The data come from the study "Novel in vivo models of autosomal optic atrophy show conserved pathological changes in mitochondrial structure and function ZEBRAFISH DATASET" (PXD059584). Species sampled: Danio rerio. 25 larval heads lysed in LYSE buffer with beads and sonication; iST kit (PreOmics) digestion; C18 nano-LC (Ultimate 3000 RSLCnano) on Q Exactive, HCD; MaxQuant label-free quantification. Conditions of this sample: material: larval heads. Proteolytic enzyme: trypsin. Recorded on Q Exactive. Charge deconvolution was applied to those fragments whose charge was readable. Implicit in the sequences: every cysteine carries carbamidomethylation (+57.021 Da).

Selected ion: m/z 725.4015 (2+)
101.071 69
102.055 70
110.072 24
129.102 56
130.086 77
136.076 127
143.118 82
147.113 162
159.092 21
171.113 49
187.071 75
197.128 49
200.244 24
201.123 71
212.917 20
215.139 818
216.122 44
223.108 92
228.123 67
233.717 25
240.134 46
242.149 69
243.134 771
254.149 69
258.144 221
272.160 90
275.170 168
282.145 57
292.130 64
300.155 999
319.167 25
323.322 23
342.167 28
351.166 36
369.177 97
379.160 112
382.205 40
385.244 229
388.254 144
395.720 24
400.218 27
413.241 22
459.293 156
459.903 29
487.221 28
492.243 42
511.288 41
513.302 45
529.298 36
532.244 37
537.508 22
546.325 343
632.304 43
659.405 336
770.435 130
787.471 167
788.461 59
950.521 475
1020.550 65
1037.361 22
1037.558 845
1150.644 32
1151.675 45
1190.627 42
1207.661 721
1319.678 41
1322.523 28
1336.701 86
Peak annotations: 101.071 -> imm. Q; 102.055 -> imm. E; 129.102 -> y1-H2O; 130.086 -> y1-NH3; 136.076 -> imm. Y; 143.118 -> GL-CO internal; 147.113 -> y1; 171.113 -> GL internal; 187.071 -> EG internal; 201.123 -> LS internal; 215.139 -> a2; 242.149 -> QL internal; 243.134 -> b2; 258.144 -> y2-NH3; 272.160 -> a3; 275.170 -> y2; 282.145 -> b3-H2O; 292.130 -> YQ internal; 300.155 -> b3; 379.160 -> SYQ internal; 385.244 -> a4; 388.254 -> y3; 400.218 -> QLSA internal; 413.241 -> b4; 459.293 -> y4; 492.243 -> LSYQ internal; 529.298 -> y5-NH3; 546.325 -> y5; 659.405 -> y6; 770.435 -> y7-NH3; 787.471 -> y7; 950.521 -> y8; 1020.550 -> y9-NH3; 1037.558 -> y9; 1150.644 -> y10; 1190.627 -> y11-NH3; 1207.661 -> y11; 1319.678 -> y12-NH3; 1336.701 -> y12
Sequences that fit:
  IEGLSYQLSALQK - 99%
Precursor mass error: +0.7 ppm; Source protein: Lamin-B2 (lmnb2, B3DFN3); Position in protein: 294-306; Species: Danio rerio; Neutral mass: 1448.788 Da